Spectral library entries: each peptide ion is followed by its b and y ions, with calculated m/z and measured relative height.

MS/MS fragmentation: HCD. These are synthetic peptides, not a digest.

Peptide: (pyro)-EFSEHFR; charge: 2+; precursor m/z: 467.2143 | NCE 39
Mz 175.1190, ab 81, ann y1
Mz 259.1077, ab 20, ann b2
Mz 294.6481, ab 3, ann y4++
Mz 322.1874, ab 100, ann y2
Mz 338.1641, ab 10, ann y5++
Mz 346.1397, ab 13, ann b3
Mz 411.6983, ab 1, ann y6++
Mz 459.2463, ab 97, ann y3
Mz 588.2889, ab 22, ann y4
Mz 612.2413, ab 5, ann b5
Mz 675.3209, ab 37, ann y5

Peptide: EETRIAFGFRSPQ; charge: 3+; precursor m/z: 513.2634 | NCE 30
Mz 147.0764, ab 45, ann y1
Mz 244.1292, ab 21, ann y2
Mz 346.1797, ab 7, ann y6++
Mz 419.7140, ab 12, ann y7++
Mz 487.2623, ab 18, ann y4
Mz 589.8251, ab 5, ann y10++
Mz 604.3146, ab 6, ann b10++
Mz 634.3307, ab 33, ann y5
Mz 640.3489, ab 42, ann y11++
Mz 647.8306, ab 6, ann b11++
Mz 691.3522, ab 100, ann y6
Mz 696.3569, ab 16, ann b12++
Mz 700.3624, ab 20, ann b6
Mz 704.8702, ab 17, ann y12++
Mz 838.4206, ab 60, ann y7
Mz 909.4577, ab 8, ann y8

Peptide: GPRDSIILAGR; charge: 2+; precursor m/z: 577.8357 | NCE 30
Mz 155.0815, ab 10, ann b2
Mz 175.1190, ab 100, ann y1
Mz 232.1404, ab 9, ann y2
Mz 303.1775, ab 19, ann y3
Mz 311.1826, ab 24, ann b3
Mz 370.2085, ab 6, ann b7++
Mz 416.2616, ab 33, ann y4
Mz 426.2096, ab 33, ann b4
Mz 500.7986, ab 8, ann y9++
Mz 529.3456, ab 40, ann y5
Mz 549.3250, ab 16, ann y10++
Mz 626.3256, ab 22, ann b6
Mz 642.4297, ab 26, ann y6
Mz 729.4617, ab 52, ann y7
Mz 739.4097, ab 53, ann b7
Mz 844.4887, ab 66, ann y8
Mz 852.4938, ab 48, ann b8
Mz 923.5309, ab 29, ann b9
Mz 980.5524, ab 37, ann b10